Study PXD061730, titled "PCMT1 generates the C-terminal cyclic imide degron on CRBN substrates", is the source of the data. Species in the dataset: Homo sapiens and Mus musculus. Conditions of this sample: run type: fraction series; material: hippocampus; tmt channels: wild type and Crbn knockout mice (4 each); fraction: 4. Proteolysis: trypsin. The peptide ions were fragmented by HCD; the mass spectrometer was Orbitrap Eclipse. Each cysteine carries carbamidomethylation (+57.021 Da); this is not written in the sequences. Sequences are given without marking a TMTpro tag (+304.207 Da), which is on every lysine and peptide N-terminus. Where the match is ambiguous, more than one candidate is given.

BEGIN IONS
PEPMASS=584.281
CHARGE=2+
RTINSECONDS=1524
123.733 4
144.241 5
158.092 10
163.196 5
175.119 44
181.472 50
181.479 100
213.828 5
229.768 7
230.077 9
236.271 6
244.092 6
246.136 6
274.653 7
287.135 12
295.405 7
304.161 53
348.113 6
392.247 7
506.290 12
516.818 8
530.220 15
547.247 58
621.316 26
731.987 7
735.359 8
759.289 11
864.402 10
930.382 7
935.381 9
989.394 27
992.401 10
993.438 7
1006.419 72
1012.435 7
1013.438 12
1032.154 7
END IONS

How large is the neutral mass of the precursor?
The calculation (m/z − 1.00728) × 2 returns 1166.547 Da.

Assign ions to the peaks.
y1-NH3 = 158.092 | y1 = 175.119 | internal ND = 230.077 | internal NE = 244.092 | y2-NH3 = 287.135 | y2 = 304.161 | b1 = 392.247 | b2 = 506.290 | y4-NH3 = 530.220 | y4 = 547.247 | b3 = 621.316 | b4 = 735.359 | y6-NH3 = 759.289 | b5 = 864.402 | b6 = 993.438

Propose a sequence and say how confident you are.
SNDNEER
Confidence: 99%
Next best: nothing close

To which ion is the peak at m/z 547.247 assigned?
For m/z 547.247, the assignment is y4: the last 4 residues (NEER), charge 1+.

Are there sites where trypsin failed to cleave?
No site was missed.

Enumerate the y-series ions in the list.
y1, y2 and y4.